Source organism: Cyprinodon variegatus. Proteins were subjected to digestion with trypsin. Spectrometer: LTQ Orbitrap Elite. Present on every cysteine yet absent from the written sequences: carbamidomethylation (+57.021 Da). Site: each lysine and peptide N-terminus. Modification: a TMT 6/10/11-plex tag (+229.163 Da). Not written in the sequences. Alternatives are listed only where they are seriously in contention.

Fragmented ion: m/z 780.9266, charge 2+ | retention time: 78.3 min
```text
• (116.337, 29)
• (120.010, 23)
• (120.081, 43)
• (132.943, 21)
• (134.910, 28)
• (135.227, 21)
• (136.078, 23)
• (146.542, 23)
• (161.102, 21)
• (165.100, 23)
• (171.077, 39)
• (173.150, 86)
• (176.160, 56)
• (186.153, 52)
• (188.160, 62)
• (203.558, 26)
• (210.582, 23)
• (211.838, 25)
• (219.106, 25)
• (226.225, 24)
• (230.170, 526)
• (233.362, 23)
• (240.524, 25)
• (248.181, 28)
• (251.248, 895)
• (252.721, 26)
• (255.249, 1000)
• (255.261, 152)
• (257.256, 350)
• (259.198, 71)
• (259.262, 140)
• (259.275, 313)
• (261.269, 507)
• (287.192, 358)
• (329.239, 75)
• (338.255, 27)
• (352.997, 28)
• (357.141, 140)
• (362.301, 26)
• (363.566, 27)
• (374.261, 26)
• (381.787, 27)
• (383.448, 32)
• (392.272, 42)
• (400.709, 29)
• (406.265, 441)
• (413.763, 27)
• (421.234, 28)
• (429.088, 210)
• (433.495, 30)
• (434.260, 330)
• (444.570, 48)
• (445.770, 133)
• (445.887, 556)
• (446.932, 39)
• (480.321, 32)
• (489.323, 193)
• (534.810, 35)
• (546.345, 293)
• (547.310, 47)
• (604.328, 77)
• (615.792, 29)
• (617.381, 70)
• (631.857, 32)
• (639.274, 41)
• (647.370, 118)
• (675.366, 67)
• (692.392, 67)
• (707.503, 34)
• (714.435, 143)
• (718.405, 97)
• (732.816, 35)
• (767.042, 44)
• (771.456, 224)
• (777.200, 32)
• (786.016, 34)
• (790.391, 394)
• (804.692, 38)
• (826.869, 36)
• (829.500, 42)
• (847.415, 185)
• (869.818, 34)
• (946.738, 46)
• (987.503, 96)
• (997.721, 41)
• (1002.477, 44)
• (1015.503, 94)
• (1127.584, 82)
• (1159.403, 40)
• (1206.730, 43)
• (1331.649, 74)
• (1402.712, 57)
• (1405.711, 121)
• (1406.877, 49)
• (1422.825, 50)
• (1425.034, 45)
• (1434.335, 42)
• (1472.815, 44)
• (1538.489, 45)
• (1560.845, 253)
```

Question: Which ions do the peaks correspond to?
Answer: 120.08: immonium F, 230.17: whole tag, 259.20: a1, 287.19: b1, 357.14: internal P[+15.9949]GAD, 406.27: a2, 434.26: b2, 489.32: y2, 546.35: y3, 547.31: b3, 604.33: b4, 617.38: y4, 647.37: a5, 675.37: b5, 714.44: y5, 771.46: y6, 790.39: b6, 847.42: b7, 987.50: a9, 1015.50: b9, 1127.58: y10, 1560.85: precursor

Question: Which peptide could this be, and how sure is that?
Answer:
1. GFP[+15.9949]GADGPAGP[+15.9949]K (0.90)

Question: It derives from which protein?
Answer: Collagen, type I, alpha 1a (A0A3Q2CSU4), residues 478 to 489 (shared; other genes: 2).

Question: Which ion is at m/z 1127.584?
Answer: Peak m/z 1127.584 -> y10: the last 10 residues (PGADGPAGPK), charge 1+.

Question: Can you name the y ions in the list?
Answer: y2, y3, y4, y5, y6 and y10.